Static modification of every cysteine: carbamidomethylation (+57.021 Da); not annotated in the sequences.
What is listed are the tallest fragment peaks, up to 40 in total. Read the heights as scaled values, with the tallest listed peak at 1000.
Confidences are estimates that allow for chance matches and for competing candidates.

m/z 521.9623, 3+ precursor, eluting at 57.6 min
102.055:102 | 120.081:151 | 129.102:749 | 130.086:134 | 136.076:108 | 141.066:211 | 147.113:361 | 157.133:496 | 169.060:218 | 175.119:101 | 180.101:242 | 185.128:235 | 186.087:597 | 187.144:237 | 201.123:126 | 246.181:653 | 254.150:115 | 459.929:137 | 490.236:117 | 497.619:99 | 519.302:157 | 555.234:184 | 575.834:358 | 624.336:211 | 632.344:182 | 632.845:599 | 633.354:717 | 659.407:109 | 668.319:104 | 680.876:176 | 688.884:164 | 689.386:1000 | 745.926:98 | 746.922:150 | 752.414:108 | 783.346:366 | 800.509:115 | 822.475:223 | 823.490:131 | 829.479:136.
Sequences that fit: {"ANLDLSKYGIKDVK": "99%"}
Modifications: none | Precursor error: -1.1 ppm | Share of listed intensity explained: 40% | Source protein: Phosphoenolpyruvate carboxykinase (ATP) (pckA, A0A6N2V4I3) | Residues: 2-15 | Precursor neutral mass: 1562.865 Da | Order taken from the database: D4-L5, S6-K7, G9-D12
Identified fragments:
102.055:102 "n/a" | 120.081:151 "n/a" | 129.102:749 "y1-H2O" | 130.086:134 "y1-NH3" | 136.076:108 "imm Y" | 141.066:211 "n/a" | 147.113:361 "y1" | 157.133:496 "n/a" | 169.060:218 "b2-NH3" | 175.119:101 "n/a" | 180.101:242 "n/a" | 185.128:235 "n/a" | 186.087:597 "b2" | 187.144:237 "n/a" | 201.123:126 "n/a" | 246.181:653 "y2" | 254.150:115 "n/a" | 459.929:137 "n/a" | 490.236:117 "n/a" | 497.619:99 "n/a" | 519.302:157 "y9(2+)" | 555.234:184 "n/a" | 575.834:358 "n/a" | 624.336:211 "n/a" | 632.344:182 "n/a" | 632.845:599 "n/a" | 633.354:717 "y11(2+)" | 659.407:109 "y6" | 668.319:104 "n/a" | 680.876:176 "n/a" | 688.884:164 "n/a" | 689.386:1000 "n/a" | 745.926:98 "n/a" | 746.922:150 "y13(2+)" | 752.414:108 "n/a" | 783.346:366 "n/a" | 800.509:115 "n/a" | 822.475:223 "y7" | 823.490:131 "n/a" | 829.479:136 "n/a".

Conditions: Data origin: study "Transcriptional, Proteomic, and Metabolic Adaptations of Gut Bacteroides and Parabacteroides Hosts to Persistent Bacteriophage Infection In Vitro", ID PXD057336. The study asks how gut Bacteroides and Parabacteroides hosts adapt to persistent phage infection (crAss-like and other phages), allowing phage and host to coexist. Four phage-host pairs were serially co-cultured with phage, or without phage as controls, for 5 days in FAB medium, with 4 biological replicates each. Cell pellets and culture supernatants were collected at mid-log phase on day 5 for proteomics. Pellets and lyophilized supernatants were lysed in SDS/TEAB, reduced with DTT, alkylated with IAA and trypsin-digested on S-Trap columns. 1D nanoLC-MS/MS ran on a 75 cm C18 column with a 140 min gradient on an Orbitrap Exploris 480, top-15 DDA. Protease: trypsin. Setup: Orbitrap Exploris 480, HCD.